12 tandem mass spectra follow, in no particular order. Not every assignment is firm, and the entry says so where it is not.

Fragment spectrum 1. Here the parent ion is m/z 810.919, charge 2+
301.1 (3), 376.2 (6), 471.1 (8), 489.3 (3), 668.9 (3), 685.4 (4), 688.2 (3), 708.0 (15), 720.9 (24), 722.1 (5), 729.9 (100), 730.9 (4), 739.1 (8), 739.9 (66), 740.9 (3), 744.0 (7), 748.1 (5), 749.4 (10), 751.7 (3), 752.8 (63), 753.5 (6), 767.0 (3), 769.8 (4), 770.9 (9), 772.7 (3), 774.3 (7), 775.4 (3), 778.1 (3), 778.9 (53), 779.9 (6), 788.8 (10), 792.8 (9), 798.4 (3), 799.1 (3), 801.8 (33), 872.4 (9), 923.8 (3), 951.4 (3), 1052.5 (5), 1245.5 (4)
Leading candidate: unassigned

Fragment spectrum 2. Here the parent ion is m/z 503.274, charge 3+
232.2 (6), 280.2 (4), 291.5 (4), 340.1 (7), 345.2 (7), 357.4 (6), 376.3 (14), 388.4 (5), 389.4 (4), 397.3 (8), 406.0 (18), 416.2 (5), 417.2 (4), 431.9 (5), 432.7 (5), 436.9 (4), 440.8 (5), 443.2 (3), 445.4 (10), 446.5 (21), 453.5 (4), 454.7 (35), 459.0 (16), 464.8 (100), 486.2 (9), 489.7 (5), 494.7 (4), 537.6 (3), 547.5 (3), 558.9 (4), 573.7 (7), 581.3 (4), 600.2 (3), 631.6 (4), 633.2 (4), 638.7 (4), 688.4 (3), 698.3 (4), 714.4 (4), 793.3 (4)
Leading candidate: no reliable match

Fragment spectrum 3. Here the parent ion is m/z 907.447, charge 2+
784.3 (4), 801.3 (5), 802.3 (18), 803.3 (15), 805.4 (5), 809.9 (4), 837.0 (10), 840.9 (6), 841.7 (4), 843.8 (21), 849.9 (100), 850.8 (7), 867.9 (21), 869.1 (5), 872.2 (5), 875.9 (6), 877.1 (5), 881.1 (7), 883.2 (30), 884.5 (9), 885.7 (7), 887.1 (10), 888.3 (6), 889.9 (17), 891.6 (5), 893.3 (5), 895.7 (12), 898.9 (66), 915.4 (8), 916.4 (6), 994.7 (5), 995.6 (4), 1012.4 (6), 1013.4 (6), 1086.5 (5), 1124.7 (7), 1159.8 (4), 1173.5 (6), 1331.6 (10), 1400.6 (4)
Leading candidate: no peptide assigned

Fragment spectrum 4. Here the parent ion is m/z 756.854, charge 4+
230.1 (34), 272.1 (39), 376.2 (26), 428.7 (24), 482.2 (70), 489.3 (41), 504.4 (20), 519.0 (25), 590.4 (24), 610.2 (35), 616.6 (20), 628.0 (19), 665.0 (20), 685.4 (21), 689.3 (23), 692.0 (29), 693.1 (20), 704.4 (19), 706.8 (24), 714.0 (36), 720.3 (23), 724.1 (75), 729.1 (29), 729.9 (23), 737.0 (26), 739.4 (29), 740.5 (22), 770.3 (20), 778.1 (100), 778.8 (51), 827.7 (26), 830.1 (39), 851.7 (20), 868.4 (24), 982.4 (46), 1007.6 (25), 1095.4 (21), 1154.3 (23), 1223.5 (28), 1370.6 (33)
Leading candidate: (+229.16)-HFS(+79.97)QSEETGNEVFGALNEEQPLPR (confidence 65%) / (+229.16)-HFSQS(+79.97)EETGNEVFGALNEEQPLPR (confidence 25%) / (+229.16)-HFSQSEET(+79.97)GNEVFGALNEEQPLPR (confidence 10%)
Ions assigned (first sequence):
230.1 34 none
272.1 39 y2+
376.2 26 none
428.7 24 none
482.2 70 y4+
489.3 41 none
504.4 20 none
519.0 25 none
590.4 24 none
610.2 35 y5+
616.6 20 none
628.0 19 none
665.0 20 b10-H3PO4++
685.4 21 none
689.3 23 none
692.0 29 none
693.1 20 none
704.4 19 none
706.8 24 none
714.0 36 b10++
720.3 23 none
724.1 75 none
729.1 29 b11-H3PO4++
729.9 23 none
737.0 26 none
739.4 29 y6+
740.5 22 none
770.3 20 none
778.1 100 b11++
778.8 51 none
827.7 26 b12++
830.1 39 none
851.7 20 none
868.4 24 y7+
982.4 46 y8+
1007.6 25 none
1095.4 21 y9+
1154.3 23 b7+
1223.5 28 y11+
1370.6 33 y12+

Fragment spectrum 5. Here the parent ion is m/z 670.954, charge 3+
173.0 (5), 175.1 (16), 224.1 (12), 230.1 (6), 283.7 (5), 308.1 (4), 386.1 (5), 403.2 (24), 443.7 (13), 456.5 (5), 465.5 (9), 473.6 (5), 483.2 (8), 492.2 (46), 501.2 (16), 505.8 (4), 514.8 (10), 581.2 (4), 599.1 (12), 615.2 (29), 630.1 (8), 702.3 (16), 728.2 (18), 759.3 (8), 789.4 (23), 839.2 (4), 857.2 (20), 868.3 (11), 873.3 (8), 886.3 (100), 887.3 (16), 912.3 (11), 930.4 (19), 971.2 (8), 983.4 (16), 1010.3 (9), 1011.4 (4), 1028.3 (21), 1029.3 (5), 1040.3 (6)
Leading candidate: (+229.16)-S(+79.97)SDEENGPPSSPDLDR (confidence 60%) / (+229.16)-SS(+79.97)DEENGPPSSPDLDR (confidence 35%)
Ions assigned (first sequence):
173.0 5 none
175.1 16 y1+
224.1 12 none
230.1 6 none
283.7 5 none
308.1 4 y5++
386.1 5 none
403.2 24 y3+
443.7 13 y8++
456.5 5 none
465.5 9 none
473.6 5 none
483.2 8 y9-H2O++
492.2 46 y9++
501.2 16 b3-H3PO4+ or y4-NH3+
505.8 4 none
514.8 10 none
581.2 4 b3-H2O+
599.1 12 b3+
615.2 29 y5+
630.1 8 b4-H3PO4+
702.3 16 y6+
728.2 18 b4+
759.3 8 b5-H3PO4+
789.4 23 y7+
839.2 4 b5-H2O+
857.2 20 b5+
868.3 11 none
873.3 8 b6-H3PO4+
886.3 100 y8+
887.3 16 y8+ M+1
912.3 11 none
930.4 19 b7-H3PO4+
971.2 8 b6+
983.4 16 y9+
1010.3 9 b7-H2O+
1011.4 4 none
1028.3 21 b7+
1029.3 5 b7+ M+1
1040.3 6 y10+

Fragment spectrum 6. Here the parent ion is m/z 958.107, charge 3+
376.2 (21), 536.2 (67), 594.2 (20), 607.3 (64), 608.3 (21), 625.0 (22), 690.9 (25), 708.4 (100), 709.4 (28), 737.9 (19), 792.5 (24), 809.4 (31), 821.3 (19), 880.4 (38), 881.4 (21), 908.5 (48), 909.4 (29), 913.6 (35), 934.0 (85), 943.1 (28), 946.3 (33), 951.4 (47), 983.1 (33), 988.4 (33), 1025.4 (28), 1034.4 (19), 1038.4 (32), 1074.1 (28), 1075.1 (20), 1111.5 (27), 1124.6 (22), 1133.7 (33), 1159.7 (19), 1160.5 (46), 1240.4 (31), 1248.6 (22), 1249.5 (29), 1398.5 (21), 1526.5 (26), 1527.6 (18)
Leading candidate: (+229.16)-GGSYSQAASSDSAQGS(+79.97)DVSLTAC(+57.02)K(+229.16) (confidence 75%) / (+229.16)-GGSYSQAASSDS(+79.97)AQGSDVSLTAC(+57.02)K(+229.16) (confidence 10%) / (+229.16)-GGSYSQAASSDSAQGSDVS(+79.97)LTAC(+57.02)K(+229.16) (confidence 5%)
Ions assigned (first sequence):
376.2 21 y1+
536.2 67 y2+
594.2 20 b4+
607.3 64 y3+
608.3 21 y3+ M+1
625.0 22 y10-H3PO4++
690.9 25 b13-H2O++
708.4 100 y4+
709.4 28 y4+ M+1
737.9 19 y11++
792.5 24 b15++
809.4 31 b6+
821.3 19 y5+
880.4 38 b7+
881.4 21 b7+ M+1
908.5 48 y6+
909.4 29 y6+ M+1
913.6 35 none
934.0 85 b18-H3PO4++
943.1 28 none
946.3 33 none
951.4 47 b8+
983.1 33 b18++
988.4 33 none
1025.4 28 none
1034.4 19 b20-H3PO4++
1038.4 32 b9+
1074.1 28 b20-H2O++
1075.1 20 none
1111.5 27 none
1124.6 22 b21-H2O++
1133.7 33 b21++
1159.7 19 none
1160.5 46 none
1240.4 31 b11+
1248.6 22 y10-H3PO4+
1249.5 29 none
1398.5 21 b13+
1526.5 26 b14+
1527.6 18 b14+ M+1

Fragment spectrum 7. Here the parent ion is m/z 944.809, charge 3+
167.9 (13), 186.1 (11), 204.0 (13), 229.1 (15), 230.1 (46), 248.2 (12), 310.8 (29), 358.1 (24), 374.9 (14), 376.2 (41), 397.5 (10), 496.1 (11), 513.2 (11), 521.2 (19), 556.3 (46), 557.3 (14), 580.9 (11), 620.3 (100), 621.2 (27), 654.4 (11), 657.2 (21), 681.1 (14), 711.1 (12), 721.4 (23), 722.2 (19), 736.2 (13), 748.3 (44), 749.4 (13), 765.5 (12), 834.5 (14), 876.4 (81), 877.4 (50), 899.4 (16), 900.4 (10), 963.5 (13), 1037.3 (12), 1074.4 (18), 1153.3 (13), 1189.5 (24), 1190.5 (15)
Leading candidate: (+229.16)-QYVQQPTDLS(+79.97)VDSVELTPM(+15.99)K(+229.16) (confidence 55%) / (+229.16)-QYVQQPTDLSVDS(+79.97)VELTPM(+15.99)K(+229.16) (confidence 40%)
Ions assigned (first sequence):
167.9 13 none
186.1 11 none
204.0 13 none
229.1 15 none
230.1 46 none
248.2 12 none
310.8 29 y3++ or b3++
358.1 24 b1+
374.9 14 none
376.2 41 y1+
397.5 10 none
496.1 11 none
513.2 11 none
521.2 19 b2+
556.3 46 none
557.3 14 none
580.9 11 none
620.3 100 y3+ or b3+
621.2 27 none
654.4 11 none
657.2 21 none
681.1 14 none
711.1 12 none
721.4 23 y4+
722.2 19 none
736.2 13 b11-H3PO4++
748.3 44 b4+
749.4 13 b4+ M+1
765.5 12 none
834.5 14 y5+
876.4 81 b5+
877.4 50 b5+ M+1
899.4 16 none
900.4 10 none
963.5 13 y6+
1037.3 12 none
1074.4 18 b7+
1153.3 13 none
1189.5 24 b8+
1190.5 15 b8+ M+1

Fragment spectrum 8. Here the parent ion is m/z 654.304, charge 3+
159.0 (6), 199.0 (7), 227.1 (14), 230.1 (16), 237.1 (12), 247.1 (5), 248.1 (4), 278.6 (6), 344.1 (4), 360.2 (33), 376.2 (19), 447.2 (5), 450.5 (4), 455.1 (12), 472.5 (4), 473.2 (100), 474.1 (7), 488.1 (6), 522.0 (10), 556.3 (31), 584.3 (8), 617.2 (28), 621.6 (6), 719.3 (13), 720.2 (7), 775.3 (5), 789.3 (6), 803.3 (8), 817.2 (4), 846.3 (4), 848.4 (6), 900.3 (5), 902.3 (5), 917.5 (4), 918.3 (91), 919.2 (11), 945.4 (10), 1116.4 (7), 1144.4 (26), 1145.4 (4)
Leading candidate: (+229.16)-EEEWDPEYT(+79.97)PK(+229.16) (confidence 99%)
Ions assigned:
159.0 6 immonium W
199.0 7 none
227.1 14 none
230.1 16 none
237.1 12 y2++
247.1 5 none
248.1 4 none
278.6 6 y3-H3PO4++
344.1 4 none
360.2 33 y4-H3PO4++
376.2 19 y1+
447.2 5 none
450.5 4 b5-H2O++
455.1 12 y2-H2O+
472.5 4 none
473.2 100 y2+
474.1 7 y2+ M+1
488.1 6 b2+
522.0 10 y6++
556.3 31 y3-H3PO4+
584.3 8 none
617.2 28 b3+
621.6 6 none
719.3 13 y4-H3PO4+
720.2 7 y4-H3PO4+ M+1
775.3 5 a4+
789.3 6 none
803.3 8 b4+
817.2 4 y4+
846.3 4 none
848.4 6 y5-H3PO4+
900.3 5 b5-H2O+
902.3 5 none
917.5 4 none
918.3 91 b5+
919.2 11 b5+ M+1
945.4 10 y6-H3PO4+
1116.4 7 none
1144.4 26 b7+
1145.4 4 b7+ M+1

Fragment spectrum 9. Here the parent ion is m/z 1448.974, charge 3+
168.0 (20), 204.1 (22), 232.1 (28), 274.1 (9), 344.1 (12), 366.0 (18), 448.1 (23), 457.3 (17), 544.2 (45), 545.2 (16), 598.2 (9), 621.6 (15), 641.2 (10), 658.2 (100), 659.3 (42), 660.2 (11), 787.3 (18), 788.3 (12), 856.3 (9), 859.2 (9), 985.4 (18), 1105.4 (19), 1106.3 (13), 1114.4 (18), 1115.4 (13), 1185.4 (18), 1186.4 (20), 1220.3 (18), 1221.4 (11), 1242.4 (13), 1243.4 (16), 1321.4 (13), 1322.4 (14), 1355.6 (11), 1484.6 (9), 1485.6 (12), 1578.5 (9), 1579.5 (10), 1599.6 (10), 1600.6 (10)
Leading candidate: no peptide assigned

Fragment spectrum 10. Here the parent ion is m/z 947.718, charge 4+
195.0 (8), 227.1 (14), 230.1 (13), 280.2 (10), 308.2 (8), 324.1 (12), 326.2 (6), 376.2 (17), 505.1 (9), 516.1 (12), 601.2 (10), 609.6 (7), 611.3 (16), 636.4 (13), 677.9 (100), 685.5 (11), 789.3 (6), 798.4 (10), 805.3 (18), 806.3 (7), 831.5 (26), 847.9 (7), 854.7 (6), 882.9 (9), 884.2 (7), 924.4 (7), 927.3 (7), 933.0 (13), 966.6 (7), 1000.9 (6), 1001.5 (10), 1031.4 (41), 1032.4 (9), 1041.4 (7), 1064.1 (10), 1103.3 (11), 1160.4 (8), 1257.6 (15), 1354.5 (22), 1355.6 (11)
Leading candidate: not identified

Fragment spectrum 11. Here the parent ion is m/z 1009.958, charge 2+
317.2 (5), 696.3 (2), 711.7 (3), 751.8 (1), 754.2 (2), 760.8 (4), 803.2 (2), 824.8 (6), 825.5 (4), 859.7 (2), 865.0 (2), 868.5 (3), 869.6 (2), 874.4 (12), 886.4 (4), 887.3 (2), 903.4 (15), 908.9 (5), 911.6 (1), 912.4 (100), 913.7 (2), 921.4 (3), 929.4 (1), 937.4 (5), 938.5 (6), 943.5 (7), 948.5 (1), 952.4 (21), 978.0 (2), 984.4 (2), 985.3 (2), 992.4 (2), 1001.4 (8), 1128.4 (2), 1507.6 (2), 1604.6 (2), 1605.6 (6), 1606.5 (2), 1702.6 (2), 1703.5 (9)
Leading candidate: (+229.16)-SPPK(+229.16)S(+79.97)PEEEGAVS(+79.97)S (confidence 75%) / (+229.16)-SPPK(+229.16)S(+79.97)PEEEGAVSS(+79.97) (confidence 25%)
Ions assigned (first sequence):
317.2 5 b1+
696.3 2 none
711.7 3 none
751.8 1 none
754.2 2 y12-H3PO4++
760.8 4 none
803.2 2 none
824.8 6 none
825.5 4 none
859.7 2 none
865.0 2 none
868.5 3 b4+
869.6 2 b4+ M+1
874.4 12 b12++
886.4 4 y9-H3PO4+
887.3 2 none
903.4 15 none
908.9 5 none
911.6 1 none
912.4 100 none
913.7 2 none
921.4 3 none
929.4 1 none
937.4 5 b5-H3PO4+
938.5 6 none
943.5 7 none
948.5 1 none
952.4 21 none
978.0 2 none
984.4 2 y9+
985.3 2 none
992.4 2 none
1001.4 8 none
1128.4 2 none
1507.6 2 y12-H3PO4+
1604.6 2 none
1605.6 6 y12+
1606.5 2 y12+ M+1
1702.6 2 y13+
1703.5 9 none

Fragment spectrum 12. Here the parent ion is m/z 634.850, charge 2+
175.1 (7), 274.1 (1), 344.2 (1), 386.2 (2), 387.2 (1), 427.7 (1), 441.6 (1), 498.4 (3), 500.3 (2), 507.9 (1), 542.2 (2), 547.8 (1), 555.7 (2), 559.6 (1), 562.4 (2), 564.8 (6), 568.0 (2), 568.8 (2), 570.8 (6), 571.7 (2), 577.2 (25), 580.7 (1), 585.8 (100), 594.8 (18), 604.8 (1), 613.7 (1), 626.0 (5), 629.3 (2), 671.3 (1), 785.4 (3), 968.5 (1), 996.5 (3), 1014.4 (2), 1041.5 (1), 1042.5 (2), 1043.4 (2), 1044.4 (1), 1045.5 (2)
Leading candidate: (+229.16)-RS(+79.97)SELLVR (confidence 50%) / (+229.16)-RSS(+79.97)ELLVR (confidence 50%)
Ions assigned (first sequence):
175.1 7 y1+
274.1 1 y2+
344.2 1 none
386.2 2 b1+
387.2 1 none
427.7 1 none
441.6 1 none
498.4 3 b6++
500.3 2 y4+
507.9 1 none
542.2 2 b3-H3PO4+
547.8 1 none
555.7 2 none
559.6 1 none
562.4 2 none
564.8 6 none
568.0 2 none
568.8 2 none
570.8 6 none
571.7 2 none
577.2 25 none
580.7 1 none
585.8 100 precursor-H3PO4++
594.8 18 none
604.8 1 none
613.7 1 none
626.0 5 precursor-H2O++
629.3 2 none
671.3 1 b4-H3PO4+
785.4 3 y7-H3PO4+
968.5 1 none
996.5 3 b7-H3PO4+
1014.4 2 none
1041.5 1 none
1042.5 2 none
1043.4 2 none
1044.4 1 none
1045.5 2 none

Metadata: organism=Homo sapiens. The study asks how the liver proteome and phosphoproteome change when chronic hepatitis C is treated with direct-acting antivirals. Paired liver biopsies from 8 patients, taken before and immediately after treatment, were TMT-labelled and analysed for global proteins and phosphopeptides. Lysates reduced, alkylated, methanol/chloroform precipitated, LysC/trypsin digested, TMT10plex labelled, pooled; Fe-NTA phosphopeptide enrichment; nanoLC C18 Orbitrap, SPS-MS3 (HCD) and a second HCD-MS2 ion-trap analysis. Instrument used: Orbitrap Fusion. The fragment scans are low resolution (about ±0.5 m/z).